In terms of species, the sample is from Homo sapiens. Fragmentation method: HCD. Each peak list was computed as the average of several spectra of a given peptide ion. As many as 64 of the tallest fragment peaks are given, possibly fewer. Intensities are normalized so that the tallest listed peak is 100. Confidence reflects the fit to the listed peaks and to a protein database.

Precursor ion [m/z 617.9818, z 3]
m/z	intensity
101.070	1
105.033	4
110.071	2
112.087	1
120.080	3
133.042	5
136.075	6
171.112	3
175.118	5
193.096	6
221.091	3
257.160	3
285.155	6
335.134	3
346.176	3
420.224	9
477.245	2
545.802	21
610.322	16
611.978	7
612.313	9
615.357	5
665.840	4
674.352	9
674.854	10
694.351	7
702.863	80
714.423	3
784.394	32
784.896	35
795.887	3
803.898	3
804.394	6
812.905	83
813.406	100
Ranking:
1. GGIGYGQEGSSGAVSTRIR (fairly confident, 90%)
PTMs: none
Matched intensity: 93%
Backbone bonds with an ion: 7 of 18
Residues whose order the peaks leave open: G1-I3, G9-I18
Identified fragments: 101.070 imm(Q), 112.087 imm(R-NH3), 136.075 imm(Y), 171.112 int(GI), 175.118 y1+, 193.096 int(GY-CO), 221.091 int(GY), 257.160 a4+, 285.155 b4+, 545.802 y11++, 610.322 y12++, 611.978 precursor-H2O+++, 612.313 precursor-H2O+++ 13C, 615.357 y5-NH3+, 665.840 y13-NH3++, 674.352 y13++, 674.854 y13++ 13C, 694.351 y14-NH3++, 702.863 y14++, 714.423 y6-NH3+, 784.394 y15++, 784.896 y15++ 13C, 803.898 y16-H2O++, 804.394 y16-NH3++, 812.905 y16++, 813.406 y16++ 13C